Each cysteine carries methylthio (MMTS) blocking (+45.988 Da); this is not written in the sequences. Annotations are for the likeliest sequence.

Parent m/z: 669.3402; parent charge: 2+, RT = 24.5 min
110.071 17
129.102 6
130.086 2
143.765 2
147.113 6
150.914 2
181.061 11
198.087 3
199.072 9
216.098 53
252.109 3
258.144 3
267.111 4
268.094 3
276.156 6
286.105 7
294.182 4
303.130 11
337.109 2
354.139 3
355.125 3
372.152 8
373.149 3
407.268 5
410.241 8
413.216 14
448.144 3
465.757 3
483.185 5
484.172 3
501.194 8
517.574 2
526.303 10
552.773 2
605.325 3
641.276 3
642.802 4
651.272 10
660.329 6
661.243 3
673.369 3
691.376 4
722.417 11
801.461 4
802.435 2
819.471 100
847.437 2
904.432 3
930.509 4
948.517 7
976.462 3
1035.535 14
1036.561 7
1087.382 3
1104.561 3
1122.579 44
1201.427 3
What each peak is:
| m/z | ion |
|---|---|
| 147.11 | y1 +K |
| 276.16 | y2 +E |
| 413.22 | y3 +H |
| 526.30 | y4 +I |
| 722.42 | y6 +PV |
| 819.47 | y7 +P |
| 410.24 | y7(2+) |
| 948.52 | y8 +E |
| 1122.58 | y10 +SS |
| 216.10 | b2 +SQ |
| 303.13 | b3 +S |
| 129.10 | y1-H2O |
| 130.09 | y1-NH3 |
| 258.14 | y2-H2O |
| 801.46 | y7-H2O |
| 930.51 | y8-H2O |
| 465.76 | y8-H2O(2+) |
| 1104.56 | y10-H2O |
| 198.09 | b2-H2O |
| 199.07 | b2-NH3 |
| 286.11 | b3-NH3 |
| 372.15 | b4-H2O |
| 501.19 | b5-H2O |
| 660.33 | prec-H2O(2+) |
| 267.11 | HE internal |
| 294.18 | PPV internal |
| 407.27 | PPVI internal |
| 673.37 | PPVIHE internal |
| 110.07 | imm. H |
Assignment: SQSSEPPVIHEK (99%)
Modifications: none
Chemical formula: C57H92N16O21
Calculated mass: 1336.6623 Da
Error: +2.7 ppm
Matched intensity: 77%
Backbone bonds with an ion: 9 of 11
Protein match: Calpastatin (Cast, P27321)
Position in protein: 75-86
Order not fixed by the main ion series: S1-Q2, P7-V8

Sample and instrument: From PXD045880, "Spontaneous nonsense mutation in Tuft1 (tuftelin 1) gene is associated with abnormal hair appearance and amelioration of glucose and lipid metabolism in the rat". The sample analysed here came from Rattus norvegicus. Sample details: strain: BXH6 recombinant inbred; material: liver; genotype: wild type. Protein cleavage by trypsin. MS2 spectra: HCD, acquired on Orbitrap Exploris 480.